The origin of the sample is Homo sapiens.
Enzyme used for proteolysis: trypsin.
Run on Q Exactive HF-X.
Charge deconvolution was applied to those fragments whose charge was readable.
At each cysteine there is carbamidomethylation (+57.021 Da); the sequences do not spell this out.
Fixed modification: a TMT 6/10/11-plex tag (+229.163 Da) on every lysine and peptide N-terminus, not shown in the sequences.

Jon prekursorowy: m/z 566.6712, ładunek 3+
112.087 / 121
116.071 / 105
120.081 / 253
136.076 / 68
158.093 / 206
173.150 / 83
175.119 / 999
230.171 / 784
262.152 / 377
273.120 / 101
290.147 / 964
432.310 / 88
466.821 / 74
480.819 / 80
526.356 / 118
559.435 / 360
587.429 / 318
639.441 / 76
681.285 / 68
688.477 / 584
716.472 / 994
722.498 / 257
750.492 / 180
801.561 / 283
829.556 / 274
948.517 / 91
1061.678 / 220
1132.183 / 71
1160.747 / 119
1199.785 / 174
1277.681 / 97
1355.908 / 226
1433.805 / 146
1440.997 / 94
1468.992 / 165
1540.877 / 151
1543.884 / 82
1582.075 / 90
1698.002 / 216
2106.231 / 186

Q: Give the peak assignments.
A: 112.087 (immonium R-NH3); 120.081 (immonium F); 136.076 (immonium Y); 158.093 (y1-NH3); 175.119 (y1); 230.171 (whole tag); 262.152 (y2); 480.819 (b4++); 559.435 (a1); 587.429 (b1); 722.498 (a2); 750.492 (b2); 948.517 (y8); 1061.678 (b5); 1160.747 (b6); 1698.002 (precursor)

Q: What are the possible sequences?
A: KYPLTVFESR (prob. 99%)

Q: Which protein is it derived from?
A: Histone-lysine N-methyltransferase NSD2 (NSD2, O96028), residues 746 to 755.

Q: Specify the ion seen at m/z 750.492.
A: Identity of m/z 750.492: b2 - the first 2 residues (KY), charge 1+.

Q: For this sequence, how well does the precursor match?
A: The error is 0.0 ppm relative to the theoretical m/z of 566.6712.

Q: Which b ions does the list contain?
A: b1, b2, b4, b5 and b6.